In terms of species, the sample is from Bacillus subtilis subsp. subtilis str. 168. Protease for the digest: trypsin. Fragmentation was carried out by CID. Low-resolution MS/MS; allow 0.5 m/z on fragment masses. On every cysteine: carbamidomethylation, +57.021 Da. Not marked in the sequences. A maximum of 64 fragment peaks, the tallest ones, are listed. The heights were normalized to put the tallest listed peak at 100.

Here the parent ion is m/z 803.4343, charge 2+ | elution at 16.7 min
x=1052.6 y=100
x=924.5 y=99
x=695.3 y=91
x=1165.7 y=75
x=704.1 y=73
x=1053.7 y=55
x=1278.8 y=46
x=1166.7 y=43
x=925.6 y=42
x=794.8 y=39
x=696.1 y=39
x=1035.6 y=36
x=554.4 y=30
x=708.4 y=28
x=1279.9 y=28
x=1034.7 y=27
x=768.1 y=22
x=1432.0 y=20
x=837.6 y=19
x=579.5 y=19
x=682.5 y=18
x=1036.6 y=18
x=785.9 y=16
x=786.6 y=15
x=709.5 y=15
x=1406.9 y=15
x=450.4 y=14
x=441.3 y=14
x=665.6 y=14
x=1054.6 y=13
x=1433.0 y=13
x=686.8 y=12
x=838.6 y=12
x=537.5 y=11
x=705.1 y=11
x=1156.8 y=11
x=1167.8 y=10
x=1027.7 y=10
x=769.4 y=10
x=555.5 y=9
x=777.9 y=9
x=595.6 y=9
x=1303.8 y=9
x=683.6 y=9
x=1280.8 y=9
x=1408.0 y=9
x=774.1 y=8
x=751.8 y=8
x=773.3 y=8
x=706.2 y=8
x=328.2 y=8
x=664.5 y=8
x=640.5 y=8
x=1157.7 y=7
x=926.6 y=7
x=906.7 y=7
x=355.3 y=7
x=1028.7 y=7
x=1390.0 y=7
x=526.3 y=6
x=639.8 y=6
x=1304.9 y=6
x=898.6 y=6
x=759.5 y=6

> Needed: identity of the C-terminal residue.
R = arginine.

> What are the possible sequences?
AKQLIQSEEEFKR
Match confidence: 99%
Lower-ranked matches: none close

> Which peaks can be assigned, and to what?
328.2 (b3); 441.3 (b4); 450.4 (y3); 537.5 (b5-NH3); 554.4 (b5); 555.5 (b5 isotope); 579.5 (y4); 664.5 (b6-H2O); 665.6 (b6-NH3); 682.5 (b6); 683.6 (b6 isotope); 704.1 (y11++); 708.4 (y5); 709.5 (y5 isotope); 768.1 (y12++); 794.8 (parent-H2O++); 837.6 (y6); 838.6 (y6 isotope); 898.6 (b8); 906.7 (y7-H2O); 924.5 (y7); 925.6 (y7 isotope); 1027.7 (b9); 1028.7 (b9 isotope); 1052.6 (y8); 1053.7 (y8 isotope); 1165.7 (y9); 1166.7 (y9 isotope); 1278.8 (y10); 1279.9 (y10 isotope); 1303.8 (b11); 1304.9 (b11 isotope); 1406.9 (y11); 1408.0 (y11 isotope)

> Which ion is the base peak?
Identity of m/z 1052.6: y8 - the last 8 residues (QSEEEFKR), charge 1+.

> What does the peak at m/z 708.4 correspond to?
m/z 708.4 = y5; the last 5 residues (EEFKR), charge 1+.

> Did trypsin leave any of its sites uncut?
2, after K2 and K12.